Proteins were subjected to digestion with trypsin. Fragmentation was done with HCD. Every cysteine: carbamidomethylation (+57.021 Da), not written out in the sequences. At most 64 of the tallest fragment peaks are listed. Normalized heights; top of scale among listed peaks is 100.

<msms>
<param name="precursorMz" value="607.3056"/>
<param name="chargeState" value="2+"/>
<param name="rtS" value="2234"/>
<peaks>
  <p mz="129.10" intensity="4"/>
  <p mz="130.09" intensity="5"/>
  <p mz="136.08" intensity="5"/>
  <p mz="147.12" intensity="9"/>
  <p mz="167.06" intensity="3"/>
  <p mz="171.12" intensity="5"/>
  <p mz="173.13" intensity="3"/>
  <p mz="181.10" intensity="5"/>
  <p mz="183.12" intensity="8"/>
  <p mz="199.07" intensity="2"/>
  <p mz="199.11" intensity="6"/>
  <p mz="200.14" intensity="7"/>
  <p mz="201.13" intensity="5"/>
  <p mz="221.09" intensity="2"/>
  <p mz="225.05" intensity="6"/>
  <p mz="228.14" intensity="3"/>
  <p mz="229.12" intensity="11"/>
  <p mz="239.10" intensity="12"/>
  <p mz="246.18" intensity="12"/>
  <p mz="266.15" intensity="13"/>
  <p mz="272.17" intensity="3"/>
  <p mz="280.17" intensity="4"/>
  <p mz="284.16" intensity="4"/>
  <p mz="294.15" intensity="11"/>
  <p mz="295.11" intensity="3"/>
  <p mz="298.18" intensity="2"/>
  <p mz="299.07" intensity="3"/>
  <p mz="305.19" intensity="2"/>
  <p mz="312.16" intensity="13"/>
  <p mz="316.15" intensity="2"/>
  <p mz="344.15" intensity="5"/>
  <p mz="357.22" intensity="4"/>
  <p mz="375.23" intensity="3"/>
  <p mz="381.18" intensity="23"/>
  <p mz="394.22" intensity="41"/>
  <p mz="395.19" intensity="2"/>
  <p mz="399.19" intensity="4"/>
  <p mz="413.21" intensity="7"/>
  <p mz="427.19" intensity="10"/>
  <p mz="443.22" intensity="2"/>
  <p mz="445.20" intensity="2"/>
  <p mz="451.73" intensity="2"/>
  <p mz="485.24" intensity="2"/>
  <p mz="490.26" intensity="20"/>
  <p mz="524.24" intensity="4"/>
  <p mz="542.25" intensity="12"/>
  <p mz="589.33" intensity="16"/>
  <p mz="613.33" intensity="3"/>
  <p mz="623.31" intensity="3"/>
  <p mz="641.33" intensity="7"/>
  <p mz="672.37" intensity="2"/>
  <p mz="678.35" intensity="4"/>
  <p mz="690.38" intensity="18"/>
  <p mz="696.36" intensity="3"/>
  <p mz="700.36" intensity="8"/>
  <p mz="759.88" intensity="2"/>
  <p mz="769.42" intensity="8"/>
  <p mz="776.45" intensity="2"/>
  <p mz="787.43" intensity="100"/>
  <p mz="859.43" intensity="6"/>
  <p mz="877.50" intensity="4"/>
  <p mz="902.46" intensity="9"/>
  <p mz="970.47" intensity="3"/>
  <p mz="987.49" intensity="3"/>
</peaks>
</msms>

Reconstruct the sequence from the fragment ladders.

For the precursor at m/z 607.3056 in charge state 2+, the neutral mass is 1212.597 Da.

y series, read from the C-terminus, beginning at water plus a proton (19.018):
y1 147.12: +128.10 = K
y2 246.18: +99.06 = V
y3 375.23: +129.05 = E
y4 490.26: +115.03 = D
y5 589.33: +99.07 = V
y6 690.38: +101.05 = T
y7 787.43: +97.05 = P
y8 902.46: +115.03 = D
Subtract the last y ion from the whole peptide (MH+): 311.14 = a gap that this step does not resolve

b series, reading in from the N-terminus, initial value a proton (1.007):
b? 199.07: +198.06 = a gap that this step does not resolve
b? 312.16: +113.09 = L/I
b? 427.19: +115.03 = D
b? 524.24: +97.05 = P

Putting the steps together: (198.06 Da)LDPTVDEVK. This is not a full sequence. Leu and Ile weigh the same, so both are written L.

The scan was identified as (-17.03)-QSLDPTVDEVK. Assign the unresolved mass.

198.06: (-17.03)-QS, 198.064 by calculation
Its calculated mass is 1212.587 Da, and the precursor gives 1212.597.

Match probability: 0.99
Fragment matches: 129.10 is y(1)-H2O, 130.09 is y(1)-NH3, 147.12 is y(1), 171.12 is int PT-CO, 173.13 is int SL-CO, 181.10 is int PT-H2O, 183.12 is int SL-H2O, 199.07 is b(2), 199.11 is int PT, 201.13 is int SL, 229.12 is int LD, 246.18 is y(2), 280.17 is int PTV-H2O, 284.16 is a(3), 294.15 is b(3)-H2O, 298.18 is int PTV, 312.16 is b(3), 316.15 is int SLD, 344.15 is int VDE, 357.22 is y(3)-H2O, 375.23 is y(3), 394.22 is y(7)(2+), 399.19 is a(4), 413.21 is int SLDP, 427.19 is b(4), 443.22 is y(8)-NH3(2+), 445.20 is int TVDE, 451.73 is y(8)(2+), 490.26 is y(4), 524.24 is b(5), 542.25 is int PTVDE, 589.33 is y(5), 641.33 is int PTVDEV, 672.37 is y(6)-H2O, 690.38 is y(6), 769.42 is y(7)-H2O, 787.43 is y(7), 902.46 is y(8)